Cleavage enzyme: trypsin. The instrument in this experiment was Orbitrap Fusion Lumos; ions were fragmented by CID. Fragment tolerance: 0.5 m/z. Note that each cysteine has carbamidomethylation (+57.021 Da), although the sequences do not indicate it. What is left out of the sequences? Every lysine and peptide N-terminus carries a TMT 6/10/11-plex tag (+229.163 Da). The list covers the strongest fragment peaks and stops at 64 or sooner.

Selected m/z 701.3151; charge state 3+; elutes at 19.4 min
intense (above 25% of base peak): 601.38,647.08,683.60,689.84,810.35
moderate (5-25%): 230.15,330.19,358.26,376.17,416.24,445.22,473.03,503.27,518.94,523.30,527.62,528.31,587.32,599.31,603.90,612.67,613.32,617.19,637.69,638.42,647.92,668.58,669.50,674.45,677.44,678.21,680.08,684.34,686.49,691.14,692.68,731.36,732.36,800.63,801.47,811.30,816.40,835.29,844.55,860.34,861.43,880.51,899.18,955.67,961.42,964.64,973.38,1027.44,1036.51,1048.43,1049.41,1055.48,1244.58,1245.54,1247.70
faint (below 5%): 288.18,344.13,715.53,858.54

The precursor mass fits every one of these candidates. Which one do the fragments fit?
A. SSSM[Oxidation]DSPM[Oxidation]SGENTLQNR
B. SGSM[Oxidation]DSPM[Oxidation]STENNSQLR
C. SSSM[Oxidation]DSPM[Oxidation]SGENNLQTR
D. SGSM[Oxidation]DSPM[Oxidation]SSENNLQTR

Answer: B

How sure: 99%
Peak assignments: {"y2": 288.18, "y3": 416.24, "y4": 503.27, "b8-H2O++": 518.94, "b8++": 527.62, "y5-H2O": 599.31, "b10-H2O++": 612.67, "y5": 617.19, "y11++": 647.08, "b11-H2O++": 677.44, "b11++": 686.49, "y12++": 689.84, "y6": 731.36, "y6 iso1": 732.36, "b13++": 800.63, "b6": 810.35, "b6 iso1": 811.30, "y7": 860.34, "y7 iso1": 861.43, "y8": 961.42, "b16++": 964.64, "b8-H2O": 1036.51, "y9": 1048.43, "y9 iso1": 1049.41}